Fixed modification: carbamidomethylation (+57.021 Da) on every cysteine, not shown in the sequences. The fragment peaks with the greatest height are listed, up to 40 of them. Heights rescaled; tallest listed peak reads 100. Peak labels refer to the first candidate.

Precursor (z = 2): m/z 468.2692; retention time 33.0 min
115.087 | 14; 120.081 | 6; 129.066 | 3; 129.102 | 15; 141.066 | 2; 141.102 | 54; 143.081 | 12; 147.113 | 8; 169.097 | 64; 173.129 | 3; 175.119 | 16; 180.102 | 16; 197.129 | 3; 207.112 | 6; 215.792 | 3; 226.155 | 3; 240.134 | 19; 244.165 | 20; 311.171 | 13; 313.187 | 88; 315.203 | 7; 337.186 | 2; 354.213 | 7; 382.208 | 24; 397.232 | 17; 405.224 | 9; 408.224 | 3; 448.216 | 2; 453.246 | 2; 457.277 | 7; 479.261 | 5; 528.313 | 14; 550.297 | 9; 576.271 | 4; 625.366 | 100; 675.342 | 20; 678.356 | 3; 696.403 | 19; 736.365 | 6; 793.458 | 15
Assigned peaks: y7 = 625.366, y7^2+ = 313.187, internal AP = 169.097, internal AP-CO = 141.102, internal PAAAA = 382.208, y2 = 244.165, y8 = 696.403, b3 = 240.134, y9^2+ = 397.232, y1-H2O = 129.102, y9 = 793.458, a2 = 115.087, y6 = 528.313, b4 = 311.171, b2 = 143.081, b7 = 550.297, y1 = 147.113, y3 = 315.203, y5 = 457.277, b6 = 479.261, b5 = 408.224, y2-H2O = 226.155, internal APAP = 337.186
Hits:
1) AAPAPAAAAPK | 99%
Modifications: none
Elemental formula: C42H70N12O12
Calculated monoisotopic mass: 934.5236 Da
Matched intensity: 83%
Cleavages seen: 9 of 10

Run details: Digestion of the proteins employed trypsin. MS used: Q Exactive HF.